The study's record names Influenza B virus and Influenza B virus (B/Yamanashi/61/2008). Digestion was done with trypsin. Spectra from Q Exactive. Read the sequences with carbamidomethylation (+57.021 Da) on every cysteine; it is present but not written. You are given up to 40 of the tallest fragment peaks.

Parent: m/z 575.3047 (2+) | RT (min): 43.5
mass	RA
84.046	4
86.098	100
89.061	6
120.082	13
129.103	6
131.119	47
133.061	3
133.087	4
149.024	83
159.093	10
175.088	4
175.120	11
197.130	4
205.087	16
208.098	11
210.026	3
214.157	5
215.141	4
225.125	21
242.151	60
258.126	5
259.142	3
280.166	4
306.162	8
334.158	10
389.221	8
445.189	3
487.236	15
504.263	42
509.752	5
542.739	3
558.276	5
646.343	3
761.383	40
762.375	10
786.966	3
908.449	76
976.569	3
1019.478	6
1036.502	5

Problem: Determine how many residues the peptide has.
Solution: It contains 9 residues.

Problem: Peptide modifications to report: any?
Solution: No modification to report.

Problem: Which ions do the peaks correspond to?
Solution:
- 84.046: imm. Q-NH3
- 86.098: imm. L/I
- 120.082: imm. F
- 159.093: imm. W
- 175.120: y1
- 214.157: a2
- 225.125: b2-NH3
- 242.151: b2
- 258.126: int WA
- 259.142: y2-NH3
- 306.162: int FW-CO
- 334.158: int FW
- 389.221: b3
- 487.236: y4-NH3
- 504.263: y4
- 509.752: y8-H2O++
- 558.276: b4-NH3
- 646.343: b5
- 761.383: y6
- 908.449: y7
- 1019.478: y8-NH3
- 1036.502: y8

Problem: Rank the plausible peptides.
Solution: LQFWAPMTR, 99%

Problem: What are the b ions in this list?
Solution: b2, b3 and b5.

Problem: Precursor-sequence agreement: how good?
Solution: theoretical_mz=575.2973; error=+12.8 ppm.

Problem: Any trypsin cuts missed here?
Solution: No, none.

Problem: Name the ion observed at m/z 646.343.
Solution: The peak at m/z 646.343 comes from b5, that is, the first 5 residues (LQFWA), charge 1+.